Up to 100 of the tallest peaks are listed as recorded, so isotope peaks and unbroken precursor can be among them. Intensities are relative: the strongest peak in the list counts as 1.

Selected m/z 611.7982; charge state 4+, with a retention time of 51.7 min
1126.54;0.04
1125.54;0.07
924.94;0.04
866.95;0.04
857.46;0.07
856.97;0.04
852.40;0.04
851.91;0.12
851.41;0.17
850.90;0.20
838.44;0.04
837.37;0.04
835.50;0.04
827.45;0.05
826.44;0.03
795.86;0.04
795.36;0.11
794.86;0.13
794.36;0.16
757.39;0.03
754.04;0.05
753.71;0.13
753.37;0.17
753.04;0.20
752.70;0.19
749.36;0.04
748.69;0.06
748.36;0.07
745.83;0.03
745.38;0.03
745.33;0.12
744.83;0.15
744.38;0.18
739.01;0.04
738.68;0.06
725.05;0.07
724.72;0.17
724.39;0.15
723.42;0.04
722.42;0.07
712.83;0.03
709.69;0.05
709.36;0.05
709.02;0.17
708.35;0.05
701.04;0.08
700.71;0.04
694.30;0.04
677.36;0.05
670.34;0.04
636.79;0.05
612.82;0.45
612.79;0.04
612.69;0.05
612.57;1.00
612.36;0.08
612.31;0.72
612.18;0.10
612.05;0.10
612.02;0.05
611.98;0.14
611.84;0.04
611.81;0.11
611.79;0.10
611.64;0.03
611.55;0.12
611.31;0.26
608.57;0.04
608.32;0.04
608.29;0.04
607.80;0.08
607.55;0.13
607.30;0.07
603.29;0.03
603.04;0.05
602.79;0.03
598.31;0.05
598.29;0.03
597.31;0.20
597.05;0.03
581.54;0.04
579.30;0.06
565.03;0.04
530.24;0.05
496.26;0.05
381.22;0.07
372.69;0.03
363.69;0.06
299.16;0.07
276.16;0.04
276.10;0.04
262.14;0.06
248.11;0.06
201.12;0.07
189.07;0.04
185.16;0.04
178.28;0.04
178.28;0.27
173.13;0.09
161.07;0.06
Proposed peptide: RGAPNTFIVTDM(ox)PFM(ox)SYHLSK [99%]
Elemental formula: C109H166N28O32S2
Explained intensity: 27%
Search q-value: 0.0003
Protein: 3-methyl-2-oxobutanoate hydroxymethyltransferase (panB, P52996)
Observed mass: 2443.164 Da
Residues whose order the peaks leave open: R1-N5, P13-K21
Peaks accounted for:
b6	597.31
y14^2+	850.90
b7	744.38
y14^2+ isotope	851.41
y13^2+	794.36
y12^2+	744.83
parent-NH3^4+	607.55
y13^2+ isotope	794.86
y12^2+ isotope	745.33
y14^2+ 2nd isotope	851.91
y13^2+ 2nd isotope	795.36
parent-NH3^4+ isotope	607.80
parent-H2O^4+	607.30
y9	1125.54
b8	857.46
b6^2+	299.16
b7-H2O^2+	363.69
b6-H2O	579.30
b6 isotope	598.31
b5	496.26
y10^2+	636.79
y13^2+ 3rd isotope	795.86
y14^2+ 3rd isotope	852.40
y9 isotope	1126.54
y11^2+	694.30
b7^2+	372.69
y12-CH4SO^2+	712.83
y12^2+ 2nd isotope	745.83
b7 isotope	745.38

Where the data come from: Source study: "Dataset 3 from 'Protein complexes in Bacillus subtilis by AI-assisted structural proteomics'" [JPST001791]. Sample origin: Bacillus subtilis subsp. subtilis str. 168. Sample conditions: strain: 168; material: cells, soluble proteome; treatment: in-cell crosslinking with DSSO; extract: crosslinked peptides enriched by cation exchange and size exclusion chromatography. Protein cleavage by trypsin. The instrument in this experiment was Orbitrap Fusion Lumos.